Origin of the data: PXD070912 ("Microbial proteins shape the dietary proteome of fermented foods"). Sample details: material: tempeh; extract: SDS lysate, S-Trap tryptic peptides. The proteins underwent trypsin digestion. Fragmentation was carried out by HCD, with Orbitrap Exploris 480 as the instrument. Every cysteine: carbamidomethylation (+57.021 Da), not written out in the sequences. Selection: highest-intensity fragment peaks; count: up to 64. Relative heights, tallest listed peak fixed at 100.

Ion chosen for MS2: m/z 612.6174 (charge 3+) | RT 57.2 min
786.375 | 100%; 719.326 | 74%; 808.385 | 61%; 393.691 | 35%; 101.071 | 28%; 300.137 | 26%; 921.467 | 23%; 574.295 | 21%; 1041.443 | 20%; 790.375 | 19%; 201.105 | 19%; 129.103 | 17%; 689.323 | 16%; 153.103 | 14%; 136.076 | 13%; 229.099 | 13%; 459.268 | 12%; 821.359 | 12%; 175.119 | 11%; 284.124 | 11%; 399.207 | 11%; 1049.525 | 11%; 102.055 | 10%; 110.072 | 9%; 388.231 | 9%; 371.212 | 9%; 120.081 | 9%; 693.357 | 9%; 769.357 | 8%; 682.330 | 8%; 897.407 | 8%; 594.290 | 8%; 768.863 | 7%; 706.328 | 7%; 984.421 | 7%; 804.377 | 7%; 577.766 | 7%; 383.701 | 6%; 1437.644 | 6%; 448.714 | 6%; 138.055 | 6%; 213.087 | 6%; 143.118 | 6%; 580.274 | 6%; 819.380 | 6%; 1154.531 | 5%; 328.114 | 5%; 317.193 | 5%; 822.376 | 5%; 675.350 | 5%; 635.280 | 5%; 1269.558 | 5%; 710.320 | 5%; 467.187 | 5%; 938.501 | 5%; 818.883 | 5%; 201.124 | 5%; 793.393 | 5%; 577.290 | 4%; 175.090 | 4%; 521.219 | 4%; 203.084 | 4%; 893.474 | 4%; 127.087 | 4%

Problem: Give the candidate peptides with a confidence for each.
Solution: PMAVPADLGYDENCKR
How sure: almost certain, 99%

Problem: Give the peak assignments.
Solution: 102.055 = imm. E, 136.076 = imm. Y, 175.119 = y1, 201.105 = a2, 229.099 = b2, 284.124 = int. PAD, 300.137 = b3, 371.212 = a4, 399.207 = b4, 521.219 = y8^2, 577.290 = y4, 577.766 = y9^2, 635.280 = y10^2, 682.330 = b7, 706.328 = y5, 710.320 = y12-18^2, 719.326 = y12^2, 768.863 = y13^2, 804.377 = y14^2, 821.359 = y6, 822.376 = b15-18^2, 984.421 = y7, 1041.443 = y8, 1154.531 = y9, 1269.558 = y10, 1437.644 = y12

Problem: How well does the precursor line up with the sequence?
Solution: The calculated value is m/z 612.6187, and the resulting error is -2.1 ppm.

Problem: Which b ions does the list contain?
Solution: b2, b3, b4 and b7.